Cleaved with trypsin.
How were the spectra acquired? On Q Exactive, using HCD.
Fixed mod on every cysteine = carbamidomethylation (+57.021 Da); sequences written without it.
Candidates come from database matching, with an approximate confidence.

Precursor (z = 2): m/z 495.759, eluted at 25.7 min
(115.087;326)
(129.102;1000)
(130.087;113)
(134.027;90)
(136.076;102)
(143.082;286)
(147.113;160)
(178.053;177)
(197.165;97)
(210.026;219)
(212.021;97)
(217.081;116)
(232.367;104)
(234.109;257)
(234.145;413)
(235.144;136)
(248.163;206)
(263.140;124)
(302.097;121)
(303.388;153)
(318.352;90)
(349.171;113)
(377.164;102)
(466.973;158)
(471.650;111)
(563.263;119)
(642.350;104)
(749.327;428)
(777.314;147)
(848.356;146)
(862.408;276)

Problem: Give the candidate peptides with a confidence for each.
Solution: KIADDVDSK [99%]

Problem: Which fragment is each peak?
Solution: 129.102 is y1-H2O+ | 130.087 is y1-NH3+ | 147.113 is y1+ | 234.145 is y2+ | 263.140 is b5-H2O++ | 302.097 is int. ADD | 349.171 is y3+ | 563.263 is y5+ | 642.350 is b6+ | 749.327 is y7+ | 862.408 is y8+

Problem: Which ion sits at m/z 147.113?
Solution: The peak at m/z 147.113 is the ion y1+, which here means the last residue (K), charge 1+.

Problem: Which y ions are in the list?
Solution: y1, y2, y3, y5, y7 and y8.

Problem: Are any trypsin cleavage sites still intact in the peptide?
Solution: 1, after K1.